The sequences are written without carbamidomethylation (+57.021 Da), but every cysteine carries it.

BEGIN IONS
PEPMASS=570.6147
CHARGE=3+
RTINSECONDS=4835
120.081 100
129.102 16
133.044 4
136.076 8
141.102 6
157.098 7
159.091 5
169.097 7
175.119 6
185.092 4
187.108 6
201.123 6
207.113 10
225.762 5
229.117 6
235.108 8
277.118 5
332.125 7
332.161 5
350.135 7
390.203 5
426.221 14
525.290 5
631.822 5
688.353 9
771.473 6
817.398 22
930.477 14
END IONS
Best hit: FSDVPSFLEYVHNR [confident]
Modifications: none
Chemical formula: C79H112N20O23
Calculated mass: 1708.8209 Da
Precursor error: +0.8 ppm
Share of listed intensity explained: 75%
Backbone bonds with an ion: 8 of 13
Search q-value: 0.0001
Protein: ubiquitinyl hydrolase 1 (LOC101255649, A0A3Q7IP09)
Position in protein: 788-801
Organism: Solanum lycopersicum
Order taken from the database: F1-S2, V4-F7, H12-N13
Peak identities: 120.081 [Imm-F]; 136.076 [Imm-Y]; 157.098 [internal PS-CO]; 175.119 [y1]; 185.092 [internal PS]; 207.113 [a2]; 235.108 [b2]; 332.125 [b3-H2O]; 332.161 [internal PSF]; 350.135 [b3]; 390.203 [internal FLE]; 426.221 [y3]; 525.290 [y4]; 688.353 [y5]; 817.398 [y6]; 930.477 [y7]

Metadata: Species: Solanum lycopersicum. The sample: strain: Micro-Tom; material: stamens from 10 mm floral buds. Digestion: trypsin. Tandem mass spectra were obtained on Q Exactive.